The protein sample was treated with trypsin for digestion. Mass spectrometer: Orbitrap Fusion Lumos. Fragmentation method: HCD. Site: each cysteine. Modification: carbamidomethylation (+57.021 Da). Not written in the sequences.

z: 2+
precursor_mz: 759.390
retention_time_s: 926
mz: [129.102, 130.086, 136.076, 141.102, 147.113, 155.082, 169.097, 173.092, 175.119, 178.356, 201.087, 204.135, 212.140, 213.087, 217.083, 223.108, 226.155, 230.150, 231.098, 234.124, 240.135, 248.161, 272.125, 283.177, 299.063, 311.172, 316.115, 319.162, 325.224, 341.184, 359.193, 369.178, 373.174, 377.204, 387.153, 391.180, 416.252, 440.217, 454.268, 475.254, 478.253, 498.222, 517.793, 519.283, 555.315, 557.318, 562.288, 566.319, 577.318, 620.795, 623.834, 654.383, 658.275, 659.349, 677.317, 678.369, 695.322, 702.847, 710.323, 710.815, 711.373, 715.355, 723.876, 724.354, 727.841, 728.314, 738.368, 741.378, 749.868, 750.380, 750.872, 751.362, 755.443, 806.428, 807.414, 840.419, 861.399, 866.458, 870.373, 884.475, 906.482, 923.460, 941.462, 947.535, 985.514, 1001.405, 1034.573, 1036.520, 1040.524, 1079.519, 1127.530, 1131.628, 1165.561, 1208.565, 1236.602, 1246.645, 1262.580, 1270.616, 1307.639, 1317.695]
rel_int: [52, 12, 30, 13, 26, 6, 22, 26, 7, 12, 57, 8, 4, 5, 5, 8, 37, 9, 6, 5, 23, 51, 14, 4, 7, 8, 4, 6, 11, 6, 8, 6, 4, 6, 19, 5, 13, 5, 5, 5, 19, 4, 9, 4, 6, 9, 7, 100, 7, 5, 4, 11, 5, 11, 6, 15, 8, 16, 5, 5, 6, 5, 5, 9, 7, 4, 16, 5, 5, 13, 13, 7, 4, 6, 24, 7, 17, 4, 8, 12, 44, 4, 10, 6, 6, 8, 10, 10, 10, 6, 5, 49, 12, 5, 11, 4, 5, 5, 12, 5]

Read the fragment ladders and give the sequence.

With m/z 759.390 and charge 2+, the precursor has a neutral mass of 1516.765 Da.

The y series is read from the C-terminus and starts from water plus a proton (19.018):
y1 147.113: +128.095 = K
y2 248.161: +101.048 = T
y3 377.204: +129.043 = E
y4 478.253: +101.049 = T
y5 577.318: +99.065 = V
y6 678.369: +101.051 = T
y7 807.414: +129.045 = E
y8 906.482: +99.068 = V
y9 1034.573: +128.091 = K
y10 1131.628: +97.055 = P
y11 1246.645: +115.017 = D
y12 1317.695: +71.050 = A
Taking the last y ion from MH+ leaves 200.08 = a gap that fits A + E (order open)

b ladder, read from the N-terminal end, beginning with a proton (1.007):
b2 201.087: +200.080 = a gap that fits A + E (order open)
b3 272.125: +71.038 = A
b4 387.153: +115.028 = D
b ion 711.373: +324.220 = residues not identified by this step
b ion 840.419: +129.046 = E
b ion 941.462: +101.043 = T
b ion 1040.524: +99.062 = V
b ion 1270.616: +230.092 = a gap that fits E + T, or M + V (order open)
Remainder from the last b ion to MH+ minus water: 229.15 = a gap that fits K + T (order open)

The steps fix {200.080}ADPKVETVTETK, where a mass stands for residues that they leave open.

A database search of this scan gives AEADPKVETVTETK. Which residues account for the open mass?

AE weighs 200.080, for the gap of 200.080.
Whole peptide: calculated 1516.762 Da, measured 1516.765.

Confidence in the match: 0.99
Peaks accounted for:
mz,ion
129.102,y1-18
130.086,y1-17
147.113,y1
173.092,a2
201.087,b2
213.087,int(DP)
226.155,int(PK)
230.150,y2-18
231.098,int(ET)
248.161,y2
272.125,b3
316.115,int(EAD)
325.224,int(PKV)
341.184,int(DPK)
359.193,y3-18
377.204,y3
387.153,b4
454.268,int(PKVE)
478.253,y4
517.793,y9^2+
555.315,int(PKVET)
557.318,y10-18^2+
562.288,b11-18^2+
566.319,y10^2+
577.318,y5
623.834,y11^2+
654.383,int(PKVETV)
659.349,y12^2+
678.369,y6
711.373,b7
715.355,y13-17^2+
723.876,y13^2+
750.380,p-18^2+
750.872,p-17^2+
807.414,y7
840.419,b8
906.482,y8
923.460,b9-18
941.462,b9
1034.573,y9
1040.524,b10
1131.628,y10
1246.645,y11
1270.616,b12
1317.695,y12